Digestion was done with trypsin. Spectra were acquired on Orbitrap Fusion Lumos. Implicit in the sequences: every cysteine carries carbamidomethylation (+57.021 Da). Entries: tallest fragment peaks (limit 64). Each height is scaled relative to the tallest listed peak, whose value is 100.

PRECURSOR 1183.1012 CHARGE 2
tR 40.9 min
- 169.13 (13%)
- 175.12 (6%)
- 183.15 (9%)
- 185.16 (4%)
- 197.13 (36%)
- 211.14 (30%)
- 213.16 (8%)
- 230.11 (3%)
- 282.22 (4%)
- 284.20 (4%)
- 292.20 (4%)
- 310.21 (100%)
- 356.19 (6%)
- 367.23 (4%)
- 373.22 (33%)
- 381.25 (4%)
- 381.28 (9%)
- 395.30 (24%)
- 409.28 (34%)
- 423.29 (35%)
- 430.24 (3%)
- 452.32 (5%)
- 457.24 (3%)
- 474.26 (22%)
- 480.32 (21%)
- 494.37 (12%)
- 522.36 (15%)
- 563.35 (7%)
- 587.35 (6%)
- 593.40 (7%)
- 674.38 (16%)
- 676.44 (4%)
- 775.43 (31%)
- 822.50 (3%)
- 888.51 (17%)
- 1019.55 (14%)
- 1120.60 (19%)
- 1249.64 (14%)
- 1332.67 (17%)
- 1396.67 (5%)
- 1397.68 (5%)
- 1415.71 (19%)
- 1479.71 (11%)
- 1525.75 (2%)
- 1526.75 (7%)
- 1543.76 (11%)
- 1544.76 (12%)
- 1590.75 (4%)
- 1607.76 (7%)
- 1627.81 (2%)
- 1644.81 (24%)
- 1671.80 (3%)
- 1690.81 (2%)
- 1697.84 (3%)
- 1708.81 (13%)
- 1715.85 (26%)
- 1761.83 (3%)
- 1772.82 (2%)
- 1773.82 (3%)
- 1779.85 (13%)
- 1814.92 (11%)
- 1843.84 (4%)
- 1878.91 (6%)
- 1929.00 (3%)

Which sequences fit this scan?
#1 IPVIVATQM[Oxidation]M[Oxidation]ETMITSLTPTR: 0.99

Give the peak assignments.
310.21 (b3+), 197.13 (int. PV), 423.29 (b4+), 409.28 (int. PVIV), 373.22 (y3+), 775.43 (y7+), 211.14 (b2+), 395.30 (a4+), 474.26 (y4+), 480.32 (int. PVIVA), 1120.60 (y10+), 888.51 (y8+), 1332.67 (y12-CH4SO+), 674.38 (y6+), 522.36 (b5+), 1249.64 (y11+), 1019.55 (y9+), 1708.81 (y15-CH4SO+), 1779.85 (y16-CH4SO+), 169.13 (int. PV-CO), 494.37 (a5+), 1479.71 (y13-CH4SO+), 183.15 (a2+), 213.16 (int. VI), 593.40 (b6+), 1607.76 (y14-CH4SO+), 587.35 (y5+), 175.12 (y1+), 1878.91 (y17-CH4SO+), 356.19 (y3-NH3+), 1397.68 (y12+ iso1), 1396.67 (y12+), 676.44 (b7-H2O+), 282.22 (a3+), 185.16 (int. VI-CO), 292.20 (b3-H2O+), 1843.84 (y16+), 284.20 (int. IVA), 457.24 (y4-NH3+), 822.50 (b8+), 1773.82 (y15+ iso1), 1929.00 (b18-CH4SO+), 230.11 (int. TQ), 1761.83 (b16-NH3+), 1772.82 (y15+)